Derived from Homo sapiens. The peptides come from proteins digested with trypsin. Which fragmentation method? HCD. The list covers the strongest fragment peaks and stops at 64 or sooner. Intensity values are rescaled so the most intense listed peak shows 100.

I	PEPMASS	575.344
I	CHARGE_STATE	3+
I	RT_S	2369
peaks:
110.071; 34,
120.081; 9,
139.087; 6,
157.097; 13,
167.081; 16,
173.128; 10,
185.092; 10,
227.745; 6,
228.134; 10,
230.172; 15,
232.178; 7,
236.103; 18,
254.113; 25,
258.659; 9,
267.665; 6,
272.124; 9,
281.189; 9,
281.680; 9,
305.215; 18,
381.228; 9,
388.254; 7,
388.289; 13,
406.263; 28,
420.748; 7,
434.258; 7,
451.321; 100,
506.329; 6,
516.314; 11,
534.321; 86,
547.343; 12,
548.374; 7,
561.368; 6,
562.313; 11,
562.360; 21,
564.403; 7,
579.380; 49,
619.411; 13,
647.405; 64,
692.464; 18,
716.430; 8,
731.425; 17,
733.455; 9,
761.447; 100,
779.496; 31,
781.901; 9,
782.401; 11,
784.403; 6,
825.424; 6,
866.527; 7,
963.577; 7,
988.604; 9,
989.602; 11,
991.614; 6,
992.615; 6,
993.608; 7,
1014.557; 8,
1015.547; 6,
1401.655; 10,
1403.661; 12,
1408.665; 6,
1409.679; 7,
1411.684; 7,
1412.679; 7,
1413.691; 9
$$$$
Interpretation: (+304.21)-TQLNPSSLQK(+304.21) (0.99)
Cleavages seen: 9 of 9 | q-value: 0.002 | Protein match: MAP/microtubule affinity-regulating kinase 4 (MARK4, Q96L34) | Location: 93-102 | Organism: Homo sapiens | Neutral mass: 1723.010 Da | Order not fixed by the main ion series: none
Peak labels:
451.321,y1
761.447,b4
534.321,b2
647.405,b3
579.380,y2
779.496,y4
406.263,b1
254.113,int(PSS-H2O)
692.464,y3
305.215,intact tag
167.081,int(PS-H2O)
157.097,int(PS-CO)
619.411,a3
516.314,b2-H2O
228.134,int(LN)
185.092,int(PS)
733.455,a4
281.680,y2-NH3 2+
272.124,int(PSS)
1014.557,b7-H2O
963.577,y6
866.527,y5
506.329,a2
561.368,y2-H2O
1015.547,b7-NH3